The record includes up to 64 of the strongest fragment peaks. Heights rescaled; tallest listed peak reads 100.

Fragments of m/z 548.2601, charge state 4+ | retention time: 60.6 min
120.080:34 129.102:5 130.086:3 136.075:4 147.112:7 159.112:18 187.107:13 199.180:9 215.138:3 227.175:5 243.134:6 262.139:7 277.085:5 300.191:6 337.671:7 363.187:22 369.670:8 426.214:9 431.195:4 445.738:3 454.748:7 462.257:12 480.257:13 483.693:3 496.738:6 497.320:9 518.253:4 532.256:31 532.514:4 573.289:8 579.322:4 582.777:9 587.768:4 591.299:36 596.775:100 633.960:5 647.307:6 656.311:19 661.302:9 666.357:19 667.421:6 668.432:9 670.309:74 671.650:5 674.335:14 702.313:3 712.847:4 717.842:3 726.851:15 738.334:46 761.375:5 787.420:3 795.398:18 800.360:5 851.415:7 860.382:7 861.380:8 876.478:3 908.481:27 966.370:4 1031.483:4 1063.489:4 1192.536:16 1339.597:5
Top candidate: ILEHMHSSGAEFLM(ox)EVTDK (confident)
Elemental formula: C94H148N24O32S2; Monoisotopic mass: 2189.0133 Da; Bonds covered: 12 of 18; Measured neutral mass: 2189.011 Da
Fragment assignments: 120.080: immonium F; 129.102: y1-18; 130.086: y1-17; 147.112: y1; 199.180: a2; 215.138: internal LE-28; 227.175: b2; 243.134: internal LE; 262.139: y2; 277.085: internal M(ox)E; 337.671: y6-64^2; 363.187: y3; 369.670: y6^2; 426.214: y7^2; 462.257: y4; 496.738: b9^2; 532.256: b10^2; 573.289: y5-18; 587.768: b11-18^2; 591.299: y5; 596.775: b11^2; 661.302: b12-18^2; 670.309: b12^2; 674.335: y6-64; 717.842: b13-18^2; 726.851: b13^2; 738.334: y6; 761.375: b6; 787.420: y7-64; 800.360: b14^2; 851.415: y7; 1063.489: b10; 1192.536: b11; 1339.597: b12

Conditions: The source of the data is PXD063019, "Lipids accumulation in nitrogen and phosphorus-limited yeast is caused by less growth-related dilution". The study covers Yarrowia lipolytica and Rhodotorula toruloides. Conditions of this sample: strain: IFO0880; material: cells; method: label-free data-dependent acquisition, Orbitrap Fusion Lumos. enzyme=trypsin. The experiment used HCD for fragmentation.